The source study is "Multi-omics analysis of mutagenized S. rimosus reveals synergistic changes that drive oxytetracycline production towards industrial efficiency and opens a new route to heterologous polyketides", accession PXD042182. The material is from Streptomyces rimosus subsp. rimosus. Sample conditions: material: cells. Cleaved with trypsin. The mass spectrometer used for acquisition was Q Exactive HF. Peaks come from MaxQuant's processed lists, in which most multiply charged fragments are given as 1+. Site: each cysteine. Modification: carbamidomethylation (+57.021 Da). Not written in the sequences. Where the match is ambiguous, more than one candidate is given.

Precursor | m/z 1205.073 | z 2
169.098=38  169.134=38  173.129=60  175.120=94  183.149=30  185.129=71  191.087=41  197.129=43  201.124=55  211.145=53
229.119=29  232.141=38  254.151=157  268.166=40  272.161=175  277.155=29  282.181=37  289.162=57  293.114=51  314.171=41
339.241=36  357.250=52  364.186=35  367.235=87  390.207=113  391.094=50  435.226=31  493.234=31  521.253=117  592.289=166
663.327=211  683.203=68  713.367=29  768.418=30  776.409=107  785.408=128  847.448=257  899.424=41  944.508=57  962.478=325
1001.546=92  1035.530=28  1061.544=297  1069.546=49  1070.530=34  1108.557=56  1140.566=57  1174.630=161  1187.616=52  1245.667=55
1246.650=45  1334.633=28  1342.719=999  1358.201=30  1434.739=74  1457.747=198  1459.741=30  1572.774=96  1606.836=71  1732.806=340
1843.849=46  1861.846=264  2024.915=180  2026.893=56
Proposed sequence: LASIYECDDPALVDALAAMTGGR, 0.99
Mods: only the fixed ones; Monoisotopic mass: 2408.1352 Da; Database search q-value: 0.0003; From protein: Helix-turn-helix domain protein (SRIMR7_20200, A0ABY3Z312); Precursor neutral mass: 2408.131 Da
Marked peaks:
y1: 175.120
y2: 232.141
y3: 289.162
y4: 390.207
y5: 521.253
y6: 592.289
y7: 663.327
y8: 776.409
y9: 847.448
y10: 962.478
y11: 1061.544
y12: 1174.630
y13: 1245.667
y14: 1342.719
y15: 1457.747
y16: 1572.774
y17: 1732.806
y18: 1861.846
y19: 2024.915
b2: 185.129
b3: 272.161
y18-H2O: 1843.849
b3-H2O: 254.151
b4-H2O: 367.235
int. PA: 169.098
int. SI-CO: 173.129
int. SI: 201.124
int. IY: 277.155
int. PAL: 282.181
int. YE: 293.114
int. SIY: 364.186
int. CDD: 391.094
int. ASIY: 435.226
int. SIYE: 493.234